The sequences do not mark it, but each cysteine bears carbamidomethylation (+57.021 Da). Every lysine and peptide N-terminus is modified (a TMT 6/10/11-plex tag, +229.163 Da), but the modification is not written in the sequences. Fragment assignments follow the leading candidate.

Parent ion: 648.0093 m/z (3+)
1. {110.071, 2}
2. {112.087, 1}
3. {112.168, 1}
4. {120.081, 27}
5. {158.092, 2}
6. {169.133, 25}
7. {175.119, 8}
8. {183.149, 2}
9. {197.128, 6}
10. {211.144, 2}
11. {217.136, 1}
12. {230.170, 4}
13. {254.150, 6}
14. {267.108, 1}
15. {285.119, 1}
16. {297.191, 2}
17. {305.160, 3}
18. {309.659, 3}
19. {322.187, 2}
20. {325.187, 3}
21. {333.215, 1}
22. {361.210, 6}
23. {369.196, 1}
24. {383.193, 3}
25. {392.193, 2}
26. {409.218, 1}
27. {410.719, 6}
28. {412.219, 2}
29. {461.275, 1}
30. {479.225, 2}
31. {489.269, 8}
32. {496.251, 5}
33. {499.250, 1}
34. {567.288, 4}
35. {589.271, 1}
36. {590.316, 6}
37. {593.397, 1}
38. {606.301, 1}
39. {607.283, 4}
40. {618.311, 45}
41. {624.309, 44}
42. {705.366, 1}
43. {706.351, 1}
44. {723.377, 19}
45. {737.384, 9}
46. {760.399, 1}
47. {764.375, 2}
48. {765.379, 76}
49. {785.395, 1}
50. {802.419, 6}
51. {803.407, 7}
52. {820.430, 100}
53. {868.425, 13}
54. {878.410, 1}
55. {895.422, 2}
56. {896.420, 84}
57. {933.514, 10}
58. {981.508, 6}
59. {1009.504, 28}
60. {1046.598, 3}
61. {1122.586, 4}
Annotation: {"immonium R-NH3": 112.087, "immonium F": 120.081, "y1-NH3": 158.092, "internal PV-CO": 169.133, "y1": 175.119, "internal LP-CO": 183.149, "internal PV": 197.128, "internal LP": 211.144, "intact tag": 230.170, "internal PVG": 254.150, "y2-NH3": 305.160, "y2": 322.187, "internal PVGA": 325.187, "a1": 333.215, "b1": 361.210, "y3-NH3": 392.193, "y3": 409.218, "y8^2": 410.719, "internal PVGAS": 412.219, "a2": 461.275, "y4-NH3": 479.225, "b2": 489.269, "y4": 496.251, "internal PVGASS": 499.250, "y5": 567.288, "a3": 590.316, "y6-H2O": 606.301, "y6-NH3": 607.283, "b3": 618.311, "y6": 624.309, "y7-H2O": 705.366, "y7-NH3": 706.351, "y7": 723.377, "a4": 737.384, "b4": 765.379, "y8-H2O": 802.419, "y8-NH3": 803.407, "y8": 820.430, "a5": 868.425, "b5-H2O": 878.410, "b5": 896.420, "y9": 933.514, "a6": 981.508, "b6": 1009.504, "y10": 1046.598, "b7": 1122.586}
Assignment: MQEFMILPVGASSFR (confidence 99%)
Mods: only the fixed ones | Elemental formula: C85[13C]4H141N20[15N]O23S2 | Theoretical neutral mass: 1941.0055 Da | Matched intensity: 96% | Measured neutral mass: 1941.006 Da | Peptide ends: one end was not made by the enzyme | Order not shown by the fragments: none

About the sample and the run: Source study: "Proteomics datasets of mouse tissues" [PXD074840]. Source organism: Mus musculus. Sample details: strain: C57BL/6N; sex: male and female mixed in TMT set. Digestion protease: trypsin. MS instrument: Orbitrap Exploris 240 | fragmentation: HCD.